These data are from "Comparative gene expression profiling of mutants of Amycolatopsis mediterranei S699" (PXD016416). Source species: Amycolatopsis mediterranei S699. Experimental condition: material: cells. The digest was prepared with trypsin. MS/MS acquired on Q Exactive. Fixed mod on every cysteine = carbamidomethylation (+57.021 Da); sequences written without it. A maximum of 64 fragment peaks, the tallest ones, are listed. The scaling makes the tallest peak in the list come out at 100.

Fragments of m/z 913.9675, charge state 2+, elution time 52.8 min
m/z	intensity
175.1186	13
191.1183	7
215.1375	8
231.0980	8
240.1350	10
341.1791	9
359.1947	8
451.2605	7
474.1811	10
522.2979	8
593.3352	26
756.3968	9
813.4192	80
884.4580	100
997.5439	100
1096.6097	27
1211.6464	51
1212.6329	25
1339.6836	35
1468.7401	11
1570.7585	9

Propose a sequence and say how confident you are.
GSITEQDVLAGYAAYLR
Estimated confidence: 99%

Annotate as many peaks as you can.
y1 = 175.12 | int IT = 215.14 | int TE = 231.10 | b3-18 = 240.14 | b4-18 = 341.18 | b4 = 359.19 | y3 = 451.26 | int TEQD = 474.18 | y4 = 522.30 | y5 = 593.34 | y6 = 756.40 | y7 = 813.42 | y8 = 884.46 | y9 = 997.54 | y10 = 1096.61 | y11 = 1211.65 | y12 = 1339.68 | y13 = 1468.74